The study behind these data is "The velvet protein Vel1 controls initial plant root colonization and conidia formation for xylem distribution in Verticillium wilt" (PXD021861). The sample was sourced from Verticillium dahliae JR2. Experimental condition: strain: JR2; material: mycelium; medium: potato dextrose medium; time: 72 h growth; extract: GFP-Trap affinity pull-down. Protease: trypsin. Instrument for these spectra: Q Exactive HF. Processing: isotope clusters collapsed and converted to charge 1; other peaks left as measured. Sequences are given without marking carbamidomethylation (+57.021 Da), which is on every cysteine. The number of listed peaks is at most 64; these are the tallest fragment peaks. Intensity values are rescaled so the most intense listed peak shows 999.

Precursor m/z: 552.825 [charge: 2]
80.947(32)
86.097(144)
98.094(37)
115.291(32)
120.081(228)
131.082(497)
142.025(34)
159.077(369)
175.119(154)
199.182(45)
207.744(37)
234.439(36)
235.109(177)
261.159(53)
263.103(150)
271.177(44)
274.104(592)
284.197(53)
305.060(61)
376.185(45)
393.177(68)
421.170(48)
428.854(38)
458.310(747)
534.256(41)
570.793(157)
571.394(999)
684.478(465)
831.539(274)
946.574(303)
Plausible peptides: {"SADFLLGLLR": "confident"}
Monoisotopic mass: 1103.6339 Da
Matched intensity: 91%
Measured neutral mass: 1103.635 Da
Order not fixed by the main ion series: S1-A2, G7-L9
Peak assignments:
| m/z | ion |
|---|---|
| 175.119 | y1+ |
| 458.310 | y4+ |
| 571.394 | y5+ |
| 684.478 | y6+ |
| 831.539 | y7+ |
| 946.574 | y8+ |
| 159.077 | b2+ |
| 274.104 | b3+ |
| 421.170 | b4+ |
| 534.256 | b5+ |
| 271.177 | y2-NH3+ |
| 131.082 | a2+ |
| 393.177 | a4+ |
| 235.109 | internal DF-CO |
| 261.159 | internal FL |
| 263.103 | internal DF |
| 284.197 | internal LLG |
| 376.185 | internal DFL |
| 86.097 | imm L/I |
| 120.081 | imm F |